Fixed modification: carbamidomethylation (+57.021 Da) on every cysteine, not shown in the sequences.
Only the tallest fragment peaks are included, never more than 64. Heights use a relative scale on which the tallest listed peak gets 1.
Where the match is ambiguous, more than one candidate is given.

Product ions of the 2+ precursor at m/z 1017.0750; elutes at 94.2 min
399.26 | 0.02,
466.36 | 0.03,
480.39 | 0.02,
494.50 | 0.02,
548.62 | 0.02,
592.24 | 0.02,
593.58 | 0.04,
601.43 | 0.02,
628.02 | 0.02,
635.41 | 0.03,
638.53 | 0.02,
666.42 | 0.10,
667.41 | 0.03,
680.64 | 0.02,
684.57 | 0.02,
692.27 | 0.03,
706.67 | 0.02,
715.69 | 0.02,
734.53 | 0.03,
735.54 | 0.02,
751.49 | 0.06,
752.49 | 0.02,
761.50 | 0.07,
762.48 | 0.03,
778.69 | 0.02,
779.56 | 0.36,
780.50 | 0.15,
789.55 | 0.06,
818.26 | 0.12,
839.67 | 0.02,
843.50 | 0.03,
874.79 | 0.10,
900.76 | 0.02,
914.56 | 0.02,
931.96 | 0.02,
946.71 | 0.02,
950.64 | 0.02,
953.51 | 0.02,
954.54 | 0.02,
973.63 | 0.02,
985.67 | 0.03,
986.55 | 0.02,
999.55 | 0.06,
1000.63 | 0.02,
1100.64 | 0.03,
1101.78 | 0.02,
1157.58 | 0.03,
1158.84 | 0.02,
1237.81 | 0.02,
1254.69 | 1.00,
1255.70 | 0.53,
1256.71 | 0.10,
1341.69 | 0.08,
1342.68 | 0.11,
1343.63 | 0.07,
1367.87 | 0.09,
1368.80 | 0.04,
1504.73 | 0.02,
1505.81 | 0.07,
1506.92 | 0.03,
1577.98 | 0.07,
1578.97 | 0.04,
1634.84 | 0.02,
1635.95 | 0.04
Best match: VWLGPLLPGDAAQNAELLR
Reliability: probable
Next best: none in contention
Modifications: none; Mass error: +12.2 ppm; Explained intensity: 71%; Backbone bonds with an ion: 11 of 18; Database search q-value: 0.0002; Neutral mass: 2032.135 Da
Ion assignments: 601.43 -> y5 | 843.50 -> y7 +QN | 914.56 -> y8 +A | 985.67 -> y9 +A | 1100.64 -> y10 +D | 1157.58 -> y11 +G | 1254.69 -> y12 +P | 628.02 -> y12++ | 1367.87 -> y13 +L | 684.57 -> y13++ | 1577.98 -> y15 +PL | 789.55 -> y15++ | 1634.84 -> y16 +G | 818.26 -> y16++ | 874.79 -> y17++ +L | 399.26 -> b3 +VWL | 666.42 -> b6 +GPL | 779.56 -> b7 +L | 761.50 -> b7-H2O | 751.49 -> a7 | 667.41 -> b6 iso1 | 780.50 -> b7 iso1 | 1255.70 -> y12 iso1 | 1368.80 -> y13 iso1 | 1578.97 -> y15 iso1

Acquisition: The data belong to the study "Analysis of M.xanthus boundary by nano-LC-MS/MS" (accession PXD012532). The sample was prepared from Myxococcus xanthus DK 1622. Conditions of this sample: strain: DK1622; material: colony cells from interaction zone; medium: CTT agar (1.5%); pairing: wild type with wild type (non-boundary); genotype: wild type. Enzymatic digestion was performed using trypsin. The peptide ions were fragmented by CID; the mass spectrometer was LTQ Orbitrap Velos. Expect fragment mass errors of up to 0.5 m/z.